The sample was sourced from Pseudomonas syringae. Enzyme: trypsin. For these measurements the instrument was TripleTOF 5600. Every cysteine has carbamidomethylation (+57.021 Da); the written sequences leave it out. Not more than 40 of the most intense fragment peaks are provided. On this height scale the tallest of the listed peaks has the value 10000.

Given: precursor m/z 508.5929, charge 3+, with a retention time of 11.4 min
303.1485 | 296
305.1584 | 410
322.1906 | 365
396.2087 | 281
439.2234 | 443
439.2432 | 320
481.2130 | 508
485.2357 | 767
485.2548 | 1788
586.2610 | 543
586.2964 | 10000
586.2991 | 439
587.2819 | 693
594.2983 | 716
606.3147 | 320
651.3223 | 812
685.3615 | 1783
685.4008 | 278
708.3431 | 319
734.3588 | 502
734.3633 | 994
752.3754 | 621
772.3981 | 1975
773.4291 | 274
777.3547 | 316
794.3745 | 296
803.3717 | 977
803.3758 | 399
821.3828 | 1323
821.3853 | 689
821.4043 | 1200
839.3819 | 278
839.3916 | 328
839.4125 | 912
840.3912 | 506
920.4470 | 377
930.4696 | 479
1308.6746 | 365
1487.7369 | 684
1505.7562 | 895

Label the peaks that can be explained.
{"322.1906": "y2 +RF", "485.2548": "y3 +Y", "586.2991": "y4 +T", "685.3615": "y5 +V", "772.3981": "y6 +S", "930.4696": "y8 +GT", "1308.6746": "y12", "481.2130": "b5", "594.2983": "b6 +L", "651.3223": "b7 +G", "752.3754": "b8 +T", "839.3916": "b9 +S", "305.1584": "y2-NH3", "734.3588": "b8-H2O", "821.3853": "b9-H2O", "920.4470": "b10-H2O"}

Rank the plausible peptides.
{"NTAHGLGTSVTYRF": "high"}

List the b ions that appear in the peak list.
b5, b6, b7, b8 and b9.

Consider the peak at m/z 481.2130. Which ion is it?
The ion observed at m/z 481.2130 is b5. It represents the first 5 residues (NTAHG), charge 1+.

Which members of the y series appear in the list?
y2, y3, y4, y5, y6, y8 and y12.

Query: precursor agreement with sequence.
From the calculated m/z, 508.5916, an error of +2.6 ppm follows.